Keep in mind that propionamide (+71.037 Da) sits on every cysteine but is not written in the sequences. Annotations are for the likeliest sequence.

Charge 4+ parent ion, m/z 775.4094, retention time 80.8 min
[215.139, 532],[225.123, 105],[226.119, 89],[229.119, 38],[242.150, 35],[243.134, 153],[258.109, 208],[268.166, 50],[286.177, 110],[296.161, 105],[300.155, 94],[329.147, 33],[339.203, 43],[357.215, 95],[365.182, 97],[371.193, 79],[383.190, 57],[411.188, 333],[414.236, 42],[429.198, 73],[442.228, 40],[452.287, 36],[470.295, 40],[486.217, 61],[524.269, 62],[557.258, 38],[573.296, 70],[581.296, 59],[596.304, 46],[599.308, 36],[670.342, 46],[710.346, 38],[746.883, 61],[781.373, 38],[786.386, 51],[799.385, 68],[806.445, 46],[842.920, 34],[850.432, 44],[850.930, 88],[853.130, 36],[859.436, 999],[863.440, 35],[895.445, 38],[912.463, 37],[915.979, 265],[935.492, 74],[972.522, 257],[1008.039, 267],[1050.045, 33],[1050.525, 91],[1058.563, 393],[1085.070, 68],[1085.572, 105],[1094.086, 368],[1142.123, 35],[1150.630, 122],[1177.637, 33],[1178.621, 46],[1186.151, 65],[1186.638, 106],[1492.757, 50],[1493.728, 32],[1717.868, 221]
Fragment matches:
859.436	y13++
215.139	a2
1058.563	y17++
1094.086	y18++
411.188	b4-H2O
1008.039	y16++
915.979	y14++
972.522	y15++
1717.868	y13
258.109	internal GEA
243.134	b2
1150.630	y19++
286.177	a3
1085.572	y18-NH3++
225.123	b2-H2O
296.161	b3-H2O
357.215	y3-NH3
300.155	internal IAD
1050.525	y8
226.119	internal PQ
850.930	y13-NH3++
371.193	internal LGEA
935.492	y7
429.198	b4
573.296	y13+++
1085.070	y18-H2O++
799.385	b8
1186.151	y20++
524.269	b5-H2O
746.883	y11++
581.296	b6-H2O
1492.757	y11
1178.621	y9
806.445	y6
850.432	y13-H2O++
339.203	internal IPQ
781.373	b8-H2O
710.346	b7-H2O
229.119	internal DL
912.463	b9
599.308	b6
853.130	y22+++
452.287	internal IIPQ
1142.123	y19-NH3++
1177.637	y20-NH3++
1050.045	y17-NH3++
Peptide candidates:
#1 EIADLGEALATAIIPQWQKDEFRENLK (prob. 99%)
Mods: none
Bonds covered: 17 of 26
Neutral mass: 3097.608 Da
Residues the ladder does not order: E1-I2, A3-D4, P15-Q16, W17-Q18, F22-K27

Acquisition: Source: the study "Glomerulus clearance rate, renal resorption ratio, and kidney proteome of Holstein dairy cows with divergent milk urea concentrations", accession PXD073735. The material is from Bos taurus. Experimental condition: strain: German Holstein; material: kidney cortex and medulla; medium: total mixed ration, 15% crude protein. Enzymatic digestion was performed using trypsin. Acquisition was done on Q Exactive HF.